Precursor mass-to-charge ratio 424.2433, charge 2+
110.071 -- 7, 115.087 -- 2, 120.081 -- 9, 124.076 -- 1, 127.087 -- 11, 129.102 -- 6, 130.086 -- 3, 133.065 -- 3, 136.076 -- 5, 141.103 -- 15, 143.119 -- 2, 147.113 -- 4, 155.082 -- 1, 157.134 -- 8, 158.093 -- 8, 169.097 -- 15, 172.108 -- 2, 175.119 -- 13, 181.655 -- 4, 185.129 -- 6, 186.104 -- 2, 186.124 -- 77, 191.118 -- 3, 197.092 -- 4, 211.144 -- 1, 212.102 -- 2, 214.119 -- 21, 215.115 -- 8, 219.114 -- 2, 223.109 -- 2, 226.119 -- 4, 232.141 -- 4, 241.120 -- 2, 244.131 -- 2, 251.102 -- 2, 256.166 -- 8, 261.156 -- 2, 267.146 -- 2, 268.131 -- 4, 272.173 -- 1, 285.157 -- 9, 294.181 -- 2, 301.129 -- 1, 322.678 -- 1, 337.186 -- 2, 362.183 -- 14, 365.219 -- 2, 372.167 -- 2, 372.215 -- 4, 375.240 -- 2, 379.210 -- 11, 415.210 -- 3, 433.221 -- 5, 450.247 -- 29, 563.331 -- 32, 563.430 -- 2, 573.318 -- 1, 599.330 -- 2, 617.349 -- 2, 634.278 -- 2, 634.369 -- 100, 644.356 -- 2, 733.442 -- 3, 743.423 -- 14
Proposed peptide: NVALAFGR (prob. 50%); or NVAIAFGR (prob. 50%)
These differ only by I and L, which have the same mass.
Marked peaks for the leading candidate:
634.369  y6
186.124  a2
563.331  y5
450.247  y4
214.119  b2
362.183  y3-NH3
175.119  y1
379.210  y3
285.157  b3
120.081  Imm-F
256.166  internal ALA
157.134  internal AL-CO
215.115  y2-NH3
158.093  y1-NH3
185.129  internal AL
433.221  y4-NH3
232.141  y2
268.131  b3-NH3
197.092  b2-NH3
191.118  internal AF-CO
733.442  y7
267.146  b3-H2O
219.114  internal AF

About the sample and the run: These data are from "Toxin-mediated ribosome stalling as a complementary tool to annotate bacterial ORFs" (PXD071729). The sample was obtained from Mycobacterium tuberculosis H37Rv. The enzyme used for digestion was trypsin. MS used: Orbitrap Eclipse.